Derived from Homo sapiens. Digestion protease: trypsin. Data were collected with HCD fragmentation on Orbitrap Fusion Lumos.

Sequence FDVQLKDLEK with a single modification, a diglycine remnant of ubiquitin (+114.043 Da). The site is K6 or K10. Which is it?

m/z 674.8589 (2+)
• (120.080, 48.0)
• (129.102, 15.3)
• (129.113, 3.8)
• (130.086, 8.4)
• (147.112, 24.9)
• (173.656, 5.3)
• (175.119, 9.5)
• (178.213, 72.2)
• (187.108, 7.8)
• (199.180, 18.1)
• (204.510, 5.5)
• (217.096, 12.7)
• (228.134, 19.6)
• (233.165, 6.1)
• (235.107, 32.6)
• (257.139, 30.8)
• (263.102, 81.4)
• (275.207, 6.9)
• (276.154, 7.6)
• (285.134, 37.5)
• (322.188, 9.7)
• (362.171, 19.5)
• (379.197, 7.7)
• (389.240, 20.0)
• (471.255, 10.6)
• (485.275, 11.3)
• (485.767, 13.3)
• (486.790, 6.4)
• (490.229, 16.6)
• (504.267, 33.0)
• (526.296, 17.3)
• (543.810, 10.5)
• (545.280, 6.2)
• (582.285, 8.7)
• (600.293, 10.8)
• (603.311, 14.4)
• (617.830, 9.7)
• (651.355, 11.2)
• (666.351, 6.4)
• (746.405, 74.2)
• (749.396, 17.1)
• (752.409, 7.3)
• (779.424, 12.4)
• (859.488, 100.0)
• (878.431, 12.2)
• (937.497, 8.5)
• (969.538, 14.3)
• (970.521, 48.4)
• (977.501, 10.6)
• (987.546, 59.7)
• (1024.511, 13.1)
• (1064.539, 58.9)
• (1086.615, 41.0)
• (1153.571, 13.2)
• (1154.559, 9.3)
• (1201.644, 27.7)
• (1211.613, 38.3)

There is a fit between y(1) at 147.112, y(3) at 389.240 and y(4) at 504.267 and K6, and none between y(1) at 147.112, y(3) at 389.240 and y(4) at 504.267 and K10. FDVQLK(+114.04)DLEK, with K6 as the site.

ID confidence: very strong
Fragment ions: {"120.080": "imm F", "129.102": "y(1)-18", "130.086": "y(1)-17", "147.112": "y(1)", "228.134": "VQ internal", "235.107": "a(2)", "263.102": "b(2)", "276.154": "y(2)", "362.171": "b(3)", "389.240": "y(3)", "471.255": "LK(+114.04)D internal", "485.275": "y(7)-18^2", "485.767": "y(7)-17^2", "490.229": "b(4)", "504.267": "y(4)", "543.810": "y(8)^2", "603.311": "b(5)", "666.351": "p-17^2", "746.405": "y(5)", "859.488": "y(6)", "969.538": "y(7)-18", "970.521": "y(7)-17", "987.546": "y(7)", "1086.615": "y(8)", "1201.644": "y(9)"}
Further peaks fit a co-eluting peptide: HFSVEGQLEFR (2+, m/z 674.84): y(1) 175.119, b(2) 285.134, y(2) 322.188, y(6) 749.396, y(7) 878.431, y(8) 977.501, y(9) 1064.539, y(10) 1211.613